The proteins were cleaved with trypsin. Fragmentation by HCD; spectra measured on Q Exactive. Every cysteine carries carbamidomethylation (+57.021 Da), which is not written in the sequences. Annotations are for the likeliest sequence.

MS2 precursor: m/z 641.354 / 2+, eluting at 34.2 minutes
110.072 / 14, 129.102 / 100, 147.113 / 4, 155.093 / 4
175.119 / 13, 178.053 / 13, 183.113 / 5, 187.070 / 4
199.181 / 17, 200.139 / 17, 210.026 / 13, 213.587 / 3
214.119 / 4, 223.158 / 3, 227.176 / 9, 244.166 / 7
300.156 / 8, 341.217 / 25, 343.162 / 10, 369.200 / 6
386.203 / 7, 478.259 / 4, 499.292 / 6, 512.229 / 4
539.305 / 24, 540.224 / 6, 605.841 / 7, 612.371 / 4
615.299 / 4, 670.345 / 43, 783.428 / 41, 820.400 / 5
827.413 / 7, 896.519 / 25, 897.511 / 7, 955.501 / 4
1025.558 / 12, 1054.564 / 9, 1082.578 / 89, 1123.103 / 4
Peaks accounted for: {"175.119": "y1 +R", "369.200": "y3 +GH", "539.305": "y5 +GI", "670.345": "y6 +M", "783.428": "y7 +I", "896.519": "y8 +L", "1025.558": "y9 +E", "1082.578": "y10 +G", "605.841": "y11^2+ +K", "200.139": "b2 +AK", "386.203": "b4 +GE", "499.292": "b5 +L", "612.371": "b6 +I", "183.113": "b2-NH3", "187.070": "int. GE", "199.181": "int. LI-CO", "227.176": "int. LI", "300.156": "int. GEL", "110.072": "Imm-H"}
Best match: AKGELIMGIGHR
Certainty: 90%
Theoretical neutral mass: 1280.7023 Da
Explained intensity: 59%
Cleavages seen: 9 of 11
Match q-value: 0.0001